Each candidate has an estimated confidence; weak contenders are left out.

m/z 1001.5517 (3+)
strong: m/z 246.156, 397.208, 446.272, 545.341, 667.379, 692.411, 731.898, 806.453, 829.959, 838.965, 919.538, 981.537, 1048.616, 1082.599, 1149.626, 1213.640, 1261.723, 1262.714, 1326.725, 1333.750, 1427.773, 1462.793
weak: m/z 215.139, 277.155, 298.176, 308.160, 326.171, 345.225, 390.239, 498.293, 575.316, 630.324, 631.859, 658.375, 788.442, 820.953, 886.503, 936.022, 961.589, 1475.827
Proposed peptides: {"TTITVQSHLPALAELTLMYLNFVTVAR": "99%"}
Modifications: none | Formula: C137H224N34O39S | Error: +0.7 ppm | Explained intensity: 84% | Bond coverage: 16 of 26 | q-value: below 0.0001 | Protein match: Tryptophan--tRNA ligase (trpS, Q0KEA6) | Location: 85-111 | Neutral mass: 3001.633 Da
Annotation: 246.156 y2, 345.225 y3, 446.272 y4, 545.341 y5, 692.411 y6, 806.453 y7, 919.538 y8, 1082.599 y9, 1213.640 y10, 1326.725 y11, 1427.773 y12, 981.537 b9, 1149.626 b11, 575.316 b11 2+, 1262.714 b12, 631.859 b12 2+, 1333.750 b13, 667.379 b13 2+, 1462.793 b14, 731.898 b14 2+, 788.442 b15 2+, 838.965 b16 2+, 298.176 b3-H2O, 498.293 b5-H2O, 658.375 b13-H2O 2+, 829.959 b16-H2O 2+, 886.503 b17-H2O 2+, 215.139 internal TI, 277.155 internal YL

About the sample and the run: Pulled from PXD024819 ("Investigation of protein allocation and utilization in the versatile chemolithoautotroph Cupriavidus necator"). Sample organism: Cupriavidus necator H16. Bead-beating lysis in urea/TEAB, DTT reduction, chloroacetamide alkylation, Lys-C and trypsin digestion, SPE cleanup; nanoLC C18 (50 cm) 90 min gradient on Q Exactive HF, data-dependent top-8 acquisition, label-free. Recorded for this sample: strain: H16 (DSM 428); genome: GCA_000009285.2; material: whole cells; setting: chemostat steady state; medium: minimal medium, ammonium limitation (fructose carbon source); dilution rate: 0.25 per hour. Protease: trypsin. The fragmentation method was HCD, and the measurements were made on Q Exactive HF.